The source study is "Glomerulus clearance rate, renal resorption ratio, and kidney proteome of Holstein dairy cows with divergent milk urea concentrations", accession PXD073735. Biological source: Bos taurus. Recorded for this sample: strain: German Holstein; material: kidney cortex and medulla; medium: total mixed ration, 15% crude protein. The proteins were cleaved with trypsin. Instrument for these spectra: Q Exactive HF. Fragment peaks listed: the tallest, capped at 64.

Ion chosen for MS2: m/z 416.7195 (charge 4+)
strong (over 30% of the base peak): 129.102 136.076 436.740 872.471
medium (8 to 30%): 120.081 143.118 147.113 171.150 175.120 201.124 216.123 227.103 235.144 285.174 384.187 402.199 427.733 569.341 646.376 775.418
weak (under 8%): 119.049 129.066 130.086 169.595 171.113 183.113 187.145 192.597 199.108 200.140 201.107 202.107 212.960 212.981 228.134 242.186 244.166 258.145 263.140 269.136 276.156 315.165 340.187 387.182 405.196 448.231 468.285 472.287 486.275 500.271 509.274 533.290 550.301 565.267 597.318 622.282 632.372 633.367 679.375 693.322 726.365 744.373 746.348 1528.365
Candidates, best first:
1) KADSYGAVPELKEEK (prob. 0.99)
PTMs: none
Calculated monoisotopic mass: 1662.8465 Da
Bonds covered: 13 of 14
Order taken from the database: K1-A2
Annotated peaks: 129.07 GA internal; 129.10 y1-H2O+; 130.09 y1-NH3+; 136.08 Y immonium; 143.12 AV-CO internal; 147.11 y1+; 171.11 AV internal; 183.11 b2-NH3+; 192.60 b4-H2O++; 199.11 PE-CO internal; 200.14 b2+; 227.10 PE internal; 228.13 GAV internal; 242.19 LK internal; 258.15 y2-H2O+; 276.16 y2+; 315.17 b3+; 340.19 PEL internal; 384.19 b4-H2O+; 387.18 y3-H2O+; 402.20 b4+; 405.20 y3+; 427.73 y7-H2O++; 436.74 y7++; 468.29 PELK internal; 486.28 y8++; 500.27 ELKE internal; 533.29 y4+; 550.30 y10++; 565.27 b5+; 622.28 b6+; 646.38 y5+; 693.32 b7+; 726.37 PELKEE internal; 775.42 y6+; 872.47 y7+